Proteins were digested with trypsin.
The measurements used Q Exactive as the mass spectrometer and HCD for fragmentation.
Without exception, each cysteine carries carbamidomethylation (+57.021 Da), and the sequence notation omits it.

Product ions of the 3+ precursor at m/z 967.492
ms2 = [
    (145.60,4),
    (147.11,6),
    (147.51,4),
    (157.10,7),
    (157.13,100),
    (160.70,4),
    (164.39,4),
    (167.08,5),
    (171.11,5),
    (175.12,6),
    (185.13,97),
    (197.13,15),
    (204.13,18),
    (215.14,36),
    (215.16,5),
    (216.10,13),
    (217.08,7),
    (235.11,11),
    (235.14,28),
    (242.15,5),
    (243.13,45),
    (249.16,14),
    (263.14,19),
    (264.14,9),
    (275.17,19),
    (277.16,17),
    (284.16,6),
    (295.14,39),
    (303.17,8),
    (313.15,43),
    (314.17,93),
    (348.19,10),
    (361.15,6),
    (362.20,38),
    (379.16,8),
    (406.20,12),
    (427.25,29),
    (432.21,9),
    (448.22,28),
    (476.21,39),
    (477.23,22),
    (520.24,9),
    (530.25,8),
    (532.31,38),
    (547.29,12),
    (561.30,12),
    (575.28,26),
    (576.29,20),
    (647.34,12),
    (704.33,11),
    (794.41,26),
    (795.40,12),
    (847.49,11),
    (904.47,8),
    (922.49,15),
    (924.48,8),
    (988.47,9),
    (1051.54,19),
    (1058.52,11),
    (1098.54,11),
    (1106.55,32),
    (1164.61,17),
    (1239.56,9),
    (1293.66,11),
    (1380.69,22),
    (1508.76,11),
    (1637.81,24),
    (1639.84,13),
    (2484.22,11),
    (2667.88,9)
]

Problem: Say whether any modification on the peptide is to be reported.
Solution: No, nothing to report.

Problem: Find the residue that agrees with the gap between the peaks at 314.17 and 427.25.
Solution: gap=113.08; residue=leucine or isoleucine (L/I); residue mass=113.08

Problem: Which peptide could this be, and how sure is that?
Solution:
- AIEIYVPSQYVEQSELEKFDGISAGK (99%)

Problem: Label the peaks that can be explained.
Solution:
147.11,y1+
204.13,y2+
275.17,y3+
362.20,y4+
532.31,y6+
647.34,y7+
794.41,y8+
922.49,y9+
1051.54,y10+
1293.66,y12+
1380.69,y13+
1508.76,y14+
1637.81,y15+
1106.55,y20++
185.13,b2+
314.17,b3+
427.25,b4+
1164.61,b10+
904.47,y9-H2O+
157.13,a2+
171.11,GI internal
197.13,VP internal
215.14,IE-CO internal
216.10,SQ internal
217.08,SE internal
235.14,YV-CO internal
243.13,IE internal
249.16,IY-CO internal
263.14,YV internal
277.16,IY internal
284.16,VPS internal
295.14,PSQ-H2O internal
313.15,PSQ internal
361.15,SQY-H2O internal
379.16,SQY internal
406.20,EIY internal
448.22,KFDG internal
476.21,PSQY internal
520.24,QYVE internal
575.28,PSQYV internal
704.33,PSQYVE internal

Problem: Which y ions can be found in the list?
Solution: y1, y2, y3, y4, y6, y7, y8, y9, y10, y12, y13, y14, y15 and y20.

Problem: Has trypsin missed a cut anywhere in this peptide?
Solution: It contains 1, located after K18.

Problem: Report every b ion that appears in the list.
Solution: b2, b3, b4 and b10.